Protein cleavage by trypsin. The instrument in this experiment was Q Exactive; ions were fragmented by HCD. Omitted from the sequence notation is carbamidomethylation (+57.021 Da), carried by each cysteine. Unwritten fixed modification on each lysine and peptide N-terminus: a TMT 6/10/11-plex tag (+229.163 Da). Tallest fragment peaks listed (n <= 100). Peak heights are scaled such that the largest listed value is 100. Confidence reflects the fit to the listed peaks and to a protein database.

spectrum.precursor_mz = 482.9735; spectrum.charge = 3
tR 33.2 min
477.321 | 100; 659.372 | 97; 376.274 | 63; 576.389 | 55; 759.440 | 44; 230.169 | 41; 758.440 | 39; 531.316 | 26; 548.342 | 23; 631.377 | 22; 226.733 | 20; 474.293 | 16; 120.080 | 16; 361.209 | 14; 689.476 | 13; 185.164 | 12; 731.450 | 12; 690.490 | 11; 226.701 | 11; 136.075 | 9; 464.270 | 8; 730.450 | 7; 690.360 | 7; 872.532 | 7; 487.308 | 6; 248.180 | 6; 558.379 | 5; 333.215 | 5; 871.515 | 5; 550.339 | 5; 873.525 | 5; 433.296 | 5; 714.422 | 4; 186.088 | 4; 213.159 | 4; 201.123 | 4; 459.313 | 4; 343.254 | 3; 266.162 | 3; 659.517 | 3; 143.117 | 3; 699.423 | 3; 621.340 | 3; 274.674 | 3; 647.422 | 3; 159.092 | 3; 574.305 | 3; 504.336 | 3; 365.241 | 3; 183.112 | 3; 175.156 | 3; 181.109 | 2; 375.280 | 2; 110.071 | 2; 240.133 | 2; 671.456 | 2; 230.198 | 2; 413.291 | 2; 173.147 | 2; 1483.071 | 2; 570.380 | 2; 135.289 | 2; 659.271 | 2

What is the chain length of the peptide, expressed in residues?
Length: 9 residues.

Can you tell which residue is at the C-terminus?
Lysine (K).

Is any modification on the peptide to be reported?
Modifications to report: none.

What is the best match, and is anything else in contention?
MLGQVLVTK
Confidence: 99%
Other candidates: none in contention

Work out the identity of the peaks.
ion	m/z
VT-H2O internal	183.112
VL-CO internal	185.164
GQ internal	186.088
VT internal	201.123
VL internal	213.159
whole tag	230.169
a1	333.215
b1	361.209
y1	376.274
y2-H2O	459.313
b2	474.293
y2	477.321
b3	531.316
y3-H2O	558.379
y3	576.389
a4	631.377
b4	659.372
y4-H2O	671.456
y4	689.476
y4 M+1	690.490
a5	730.450
b5	758.440

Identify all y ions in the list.
y1, y2, y3 and y4.

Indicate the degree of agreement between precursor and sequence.
The calculated m/z equals 482.9755; accordingly, the error equals -4.1 ppm.

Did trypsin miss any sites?
Zero.